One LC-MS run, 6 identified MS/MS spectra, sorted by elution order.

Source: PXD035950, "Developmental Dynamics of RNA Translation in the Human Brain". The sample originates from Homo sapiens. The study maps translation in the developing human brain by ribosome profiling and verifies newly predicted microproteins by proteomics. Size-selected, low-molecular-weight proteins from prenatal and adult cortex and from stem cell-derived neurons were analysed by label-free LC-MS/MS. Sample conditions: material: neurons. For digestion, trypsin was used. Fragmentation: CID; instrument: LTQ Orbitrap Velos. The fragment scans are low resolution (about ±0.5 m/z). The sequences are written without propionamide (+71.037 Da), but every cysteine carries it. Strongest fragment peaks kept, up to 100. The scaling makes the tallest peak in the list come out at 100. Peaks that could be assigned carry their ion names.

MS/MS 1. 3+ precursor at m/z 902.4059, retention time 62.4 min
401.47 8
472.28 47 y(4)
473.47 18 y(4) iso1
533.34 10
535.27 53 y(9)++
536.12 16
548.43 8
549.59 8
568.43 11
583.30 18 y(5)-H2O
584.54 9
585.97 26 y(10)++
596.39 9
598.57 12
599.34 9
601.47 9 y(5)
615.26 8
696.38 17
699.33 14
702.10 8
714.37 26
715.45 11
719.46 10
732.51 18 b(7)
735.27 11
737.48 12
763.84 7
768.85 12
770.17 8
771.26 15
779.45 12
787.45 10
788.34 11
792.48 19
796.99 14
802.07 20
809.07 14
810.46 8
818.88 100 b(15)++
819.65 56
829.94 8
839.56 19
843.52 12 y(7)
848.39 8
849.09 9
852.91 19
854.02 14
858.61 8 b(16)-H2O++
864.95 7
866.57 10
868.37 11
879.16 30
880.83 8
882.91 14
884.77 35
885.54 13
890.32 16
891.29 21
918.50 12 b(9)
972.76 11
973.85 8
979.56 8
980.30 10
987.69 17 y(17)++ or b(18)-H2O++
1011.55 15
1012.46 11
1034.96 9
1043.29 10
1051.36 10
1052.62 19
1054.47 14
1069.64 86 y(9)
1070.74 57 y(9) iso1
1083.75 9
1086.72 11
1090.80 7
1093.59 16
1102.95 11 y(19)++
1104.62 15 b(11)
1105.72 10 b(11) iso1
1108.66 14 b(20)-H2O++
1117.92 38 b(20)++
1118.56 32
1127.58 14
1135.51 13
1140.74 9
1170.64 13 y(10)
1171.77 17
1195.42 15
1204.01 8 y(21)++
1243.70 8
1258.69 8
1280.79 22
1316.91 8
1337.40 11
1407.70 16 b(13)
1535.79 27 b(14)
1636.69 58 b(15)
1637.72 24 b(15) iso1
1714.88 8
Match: EGITTTEGEGECEQTPEELEPVEK
Confidence: high, 99%
Modified residues: only the fixed ones | Explained intensity: 42% | Backbone bonds with an ion: 11 of 23 | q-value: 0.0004 | Residues the ladder does not order: E1-I3, T6-E7, G8-E9, G10-E11, C12-E13, P16-E17, E18-L19, P21-K24

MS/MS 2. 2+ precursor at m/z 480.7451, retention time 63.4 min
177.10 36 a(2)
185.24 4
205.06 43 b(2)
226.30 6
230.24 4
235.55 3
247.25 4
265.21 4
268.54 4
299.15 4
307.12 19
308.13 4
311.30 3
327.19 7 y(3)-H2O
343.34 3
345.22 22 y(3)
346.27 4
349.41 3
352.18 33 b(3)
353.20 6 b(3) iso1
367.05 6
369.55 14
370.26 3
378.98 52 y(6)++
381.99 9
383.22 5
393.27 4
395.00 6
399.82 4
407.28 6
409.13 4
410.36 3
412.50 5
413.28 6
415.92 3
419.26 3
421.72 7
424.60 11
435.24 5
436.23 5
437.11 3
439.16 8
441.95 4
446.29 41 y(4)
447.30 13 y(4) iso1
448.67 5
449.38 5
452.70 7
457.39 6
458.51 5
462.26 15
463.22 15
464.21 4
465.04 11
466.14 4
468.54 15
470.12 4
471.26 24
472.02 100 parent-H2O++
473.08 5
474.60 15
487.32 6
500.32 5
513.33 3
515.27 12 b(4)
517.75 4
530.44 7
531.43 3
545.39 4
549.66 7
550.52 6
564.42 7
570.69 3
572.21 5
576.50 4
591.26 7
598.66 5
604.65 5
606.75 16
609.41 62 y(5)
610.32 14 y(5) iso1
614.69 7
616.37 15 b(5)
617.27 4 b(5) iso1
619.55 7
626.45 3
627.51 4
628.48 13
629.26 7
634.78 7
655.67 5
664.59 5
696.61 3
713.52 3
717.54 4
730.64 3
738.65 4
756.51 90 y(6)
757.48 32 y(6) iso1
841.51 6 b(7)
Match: GFFYTPKT
Confidence: high, 99%
Modified residues: none | Explained intensity: 54% | Backbone bonds with an ion: 5 of 7 | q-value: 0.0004 | Residues the ladder does not order: G1-F2, P6-K7

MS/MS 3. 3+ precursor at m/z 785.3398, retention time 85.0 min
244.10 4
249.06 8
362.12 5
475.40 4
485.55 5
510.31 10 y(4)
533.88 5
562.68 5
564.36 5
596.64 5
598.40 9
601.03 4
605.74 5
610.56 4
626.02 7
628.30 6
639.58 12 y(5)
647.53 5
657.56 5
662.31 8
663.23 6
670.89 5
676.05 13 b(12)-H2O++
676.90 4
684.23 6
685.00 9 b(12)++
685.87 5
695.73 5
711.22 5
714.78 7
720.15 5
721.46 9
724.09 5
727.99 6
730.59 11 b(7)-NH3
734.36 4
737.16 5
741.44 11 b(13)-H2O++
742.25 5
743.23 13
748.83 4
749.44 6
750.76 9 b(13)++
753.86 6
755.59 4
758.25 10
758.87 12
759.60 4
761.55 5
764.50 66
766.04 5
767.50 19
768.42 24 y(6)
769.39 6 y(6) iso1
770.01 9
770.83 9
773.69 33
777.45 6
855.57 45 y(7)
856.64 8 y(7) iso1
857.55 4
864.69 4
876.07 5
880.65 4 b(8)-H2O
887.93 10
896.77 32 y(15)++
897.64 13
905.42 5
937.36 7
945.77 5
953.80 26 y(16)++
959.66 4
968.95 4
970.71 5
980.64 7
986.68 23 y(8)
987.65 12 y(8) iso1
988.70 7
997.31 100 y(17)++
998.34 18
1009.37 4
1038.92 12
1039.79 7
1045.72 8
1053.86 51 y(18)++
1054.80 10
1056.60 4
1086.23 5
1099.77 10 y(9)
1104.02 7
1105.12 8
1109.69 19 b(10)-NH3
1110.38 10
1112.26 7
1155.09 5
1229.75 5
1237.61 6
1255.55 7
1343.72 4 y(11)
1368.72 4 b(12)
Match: M[+15.9949]TLSNPSELDELMSEEAYEK plus a sodium ion in place of a proton (+21.982 Da), site not determined
Confidence: fairly high, 90%

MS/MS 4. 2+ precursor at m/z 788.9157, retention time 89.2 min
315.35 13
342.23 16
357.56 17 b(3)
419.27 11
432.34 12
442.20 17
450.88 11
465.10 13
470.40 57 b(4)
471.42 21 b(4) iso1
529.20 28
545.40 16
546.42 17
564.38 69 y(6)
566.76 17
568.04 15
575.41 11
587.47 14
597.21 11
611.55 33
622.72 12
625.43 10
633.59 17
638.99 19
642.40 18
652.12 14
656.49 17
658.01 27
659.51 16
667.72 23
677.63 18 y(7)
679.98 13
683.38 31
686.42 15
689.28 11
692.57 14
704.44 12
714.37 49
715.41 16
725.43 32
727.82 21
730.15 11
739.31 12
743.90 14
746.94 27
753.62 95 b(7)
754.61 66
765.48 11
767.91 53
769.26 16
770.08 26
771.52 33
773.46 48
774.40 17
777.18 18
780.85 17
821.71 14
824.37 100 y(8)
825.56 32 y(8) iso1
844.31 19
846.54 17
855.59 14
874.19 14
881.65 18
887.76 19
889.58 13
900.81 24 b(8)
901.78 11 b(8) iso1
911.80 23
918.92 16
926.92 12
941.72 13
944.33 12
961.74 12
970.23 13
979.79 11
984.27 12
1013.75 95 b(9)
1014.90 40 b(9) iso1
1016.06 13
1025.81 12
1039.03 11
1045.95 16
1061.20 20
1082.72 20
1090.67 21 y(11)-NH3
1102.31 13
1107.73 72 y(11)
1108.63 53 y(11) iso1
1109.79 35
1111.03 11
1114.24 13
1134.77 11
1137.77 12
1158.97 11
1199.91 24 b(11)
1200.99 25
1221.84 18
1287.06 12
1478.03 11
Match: KIDIPSVFIGESSAN
Confidence: fairly high, 95%
Modified residues: none | Explained intensity: 33% | Backbone bonds with an ion: 6 of 14 | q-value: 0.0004 | Residues the ladder does not order: K1-D3, P5-V7, G10-E11, S12-N15

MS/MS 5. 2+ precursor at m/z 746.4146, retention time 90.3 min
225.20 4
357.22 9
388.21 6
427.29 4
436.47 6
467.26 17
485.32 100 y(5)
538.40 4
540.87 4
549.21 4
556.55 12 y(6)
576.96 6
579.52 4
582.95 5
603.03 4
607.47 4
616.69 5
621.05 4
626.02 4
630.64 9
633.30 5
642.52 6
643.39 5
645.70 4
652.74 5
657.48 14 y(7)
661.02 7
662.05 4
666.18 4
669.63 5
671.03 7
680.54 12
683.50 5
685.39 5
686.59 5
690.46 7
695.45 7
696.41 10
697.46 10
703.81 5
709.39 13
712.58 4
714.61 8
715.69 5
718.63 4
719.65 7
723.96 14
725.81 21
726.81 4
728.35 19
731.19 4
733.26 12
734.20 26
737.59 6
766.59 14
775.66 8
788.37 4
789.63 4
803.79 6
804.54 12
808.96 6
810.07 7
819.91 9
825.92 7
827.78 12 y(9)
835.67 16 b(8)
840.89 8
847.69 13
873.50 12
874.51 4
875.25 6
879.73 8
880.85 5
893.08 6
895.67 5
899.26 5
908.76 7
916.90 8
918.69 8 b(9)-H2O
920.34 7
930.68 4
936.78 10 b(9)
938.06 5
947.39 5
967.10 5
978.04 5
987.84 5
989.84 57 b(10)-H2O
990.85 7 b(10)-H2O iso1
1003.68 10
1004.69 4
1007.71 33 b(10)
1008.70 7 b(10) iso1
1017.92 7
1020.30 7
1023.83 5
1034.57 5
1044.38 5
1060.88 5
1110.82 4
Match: AVYAFLGLTAPPGSK
Confidence: high, 98%
Modified residues: none | Explained intensity: 31% | Backbone bonds with an ion: 4 of 14 | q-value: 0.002 | Residues the ladder does not order: A1-L6, G7-L8, P11-K15

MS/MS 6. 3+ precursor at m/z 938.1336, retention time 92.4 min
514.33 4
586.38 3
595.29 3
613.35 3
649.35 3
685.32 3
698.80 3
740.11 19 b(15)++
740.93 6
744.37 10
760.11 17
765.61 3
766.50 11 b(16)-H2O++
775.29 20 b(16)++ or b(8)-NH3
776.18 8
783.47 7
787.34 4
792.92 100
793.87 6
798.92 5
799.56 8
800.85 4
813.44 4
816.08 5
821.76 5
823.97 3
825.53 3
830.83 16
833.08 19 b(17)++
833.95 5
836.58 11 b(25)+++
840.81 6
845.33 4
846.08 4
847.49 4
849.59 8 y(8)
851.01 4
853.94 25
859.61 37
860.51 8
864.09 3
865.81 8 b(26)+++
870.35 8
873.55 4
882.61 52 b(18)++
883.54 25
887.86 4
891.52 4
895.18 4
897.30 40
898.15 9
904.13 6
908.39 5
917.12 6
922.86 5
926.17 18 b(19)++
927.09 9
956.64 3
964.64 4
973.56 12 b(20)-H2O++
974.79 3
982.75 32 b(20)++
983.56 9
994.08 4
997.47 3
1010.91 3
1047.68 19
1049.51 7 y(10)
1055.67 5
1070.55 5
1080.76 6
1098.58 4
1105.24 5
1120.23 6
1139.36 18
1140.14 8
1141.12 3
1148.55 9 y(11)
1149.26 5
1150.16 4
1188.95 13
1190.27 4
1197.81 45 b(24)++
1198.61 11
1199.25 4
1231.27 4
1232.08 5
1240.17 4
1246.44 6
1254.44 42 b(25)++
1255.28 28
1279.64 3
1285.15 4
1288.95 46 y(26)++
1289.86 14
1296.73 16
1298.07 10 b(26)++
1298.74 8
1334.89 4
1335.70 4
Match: HVGDLGNVTADKDGVADVSIEDSVISLS
Confidence: fairly high, 90%
Modified residues: none | Explained intensity: 34% | Backbone bonds with an ion: 9 of 27 | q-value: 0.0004 | Residues the ladder does not order: H1-V2, G3-V15, A16-D17, E21-V24, L27-S28